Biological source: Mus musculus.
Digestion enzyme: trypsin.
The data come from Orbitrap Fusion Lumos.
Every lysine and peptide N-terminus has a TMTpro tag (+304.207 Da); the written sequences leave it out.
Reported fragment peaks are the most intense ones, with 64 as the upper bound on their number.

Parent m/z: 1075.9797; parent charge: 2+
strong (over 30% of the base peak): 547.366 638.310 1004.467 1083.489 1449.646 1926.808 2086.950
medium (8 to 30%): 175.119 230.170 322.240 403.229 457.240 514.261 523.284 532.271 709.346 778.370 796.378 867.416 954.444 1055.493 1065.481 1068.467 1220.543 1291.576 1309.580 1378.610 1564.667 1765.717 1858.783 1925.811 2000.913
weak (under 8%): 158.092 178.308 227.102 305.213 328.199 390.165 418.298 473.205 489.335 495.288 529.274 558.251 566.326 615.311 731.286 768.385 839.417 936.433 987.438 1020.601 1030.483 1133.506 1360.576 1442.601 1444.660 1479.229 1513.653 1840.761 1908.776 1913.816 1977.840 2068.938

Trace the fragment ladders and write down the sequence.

The neutral mass calculated from the precursor m/z 1075.9797 and charge 2+ is 2149.945 Da.

Here is the y series, read from the C-terminus and starting from water plus a proton (19.018):
y1 175.119: +156.101 = R
y3 403.229: +228.110 = possibly D + L/I, or E + V, or M + P (order not shown)
y4 532.271: +129.042 = E
y 1068.467: +536.196 = residues not identified by this step
y 1442.601: +374.134 = residues not identified by this step
y 1513.653: +71.052 = A
From the last y ion to the whole peptide (MH+): 637.30 = residues not identified by this step

b ions, from the N-terminus, starting at a proton (1.007):
b 523.284: +522.277 = possibly A + M(+15.99), or M + S, after taking off the terminal +304.21 (order not shown)
b 638.310: +115.026 = D
b 709.346: +71.036 = A
b 796.378: +87.032 = S
b 867.416: +71.038 = A
b 954.444: +87.028 = S
b 1083.489: +129.045 = E
b 1309.580: +226.091 = possibly E + P (order not shown)

Between the cleavages of b 1309.580 and y 532.271, by the precursor mass: 310.11 = possibly M(+15.99) + Y (order not shown)

Result: [522.277]DASASE[226.091][310.11]E[228.110]R, incomplete where a mass is shown.

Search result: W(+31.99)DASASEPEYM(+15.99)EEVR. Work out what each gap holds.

- (+304.21)-W(+31.99): calculated 522.276, observed 522.277
- PE: calculated 226.095, observed 226.091
- YM(+15.99): calculated 310.099, observed 310.11
- EV: calculated 228.111, observed 228.110
The peptide's calculated mass is 2149.943 Da.

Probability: 85%
Peak identities: 1004.467: y(8)-CH4SO+; 1449.646: y(13)-CH4SO+; 1083.489: b(7)+; 638.310: b(2)+; 175.119: y(1)+; 778.370: b(4)-H2O+; 867.416: b(5)+; 796.378: b(4)+; 1291.576: b(9)-H2O+; 709.346: b(3)+; 1378.610: y(12)-CH4SO+; 954.444: b(6)+; 1309.580: b(9)+; 1220.543: y(10)-CH4SO+; 514.261: y(4)-H2O+; 523.284: b(1)+; 1068.467: y(8)+; 1065.481: b(7)-H2O+; 1564.667: y(14)-CH4SO+; 403.229: y(3)+; 532.271: y(4)+; 1055.493: a(7)+; 615.311: y(5)-CH4SO+; 305.213: tag ion; 936.433: b(6)-H2O+; 1513.653: y(13)+; 1133.506: y(9)-CH4SO+; 495.288: a(1)+; 390.165: internal PEY; 839.417: a(5)+; 158.092: y(1)-NH3+; 768.385: a(4)+; 1442.601: y(12)+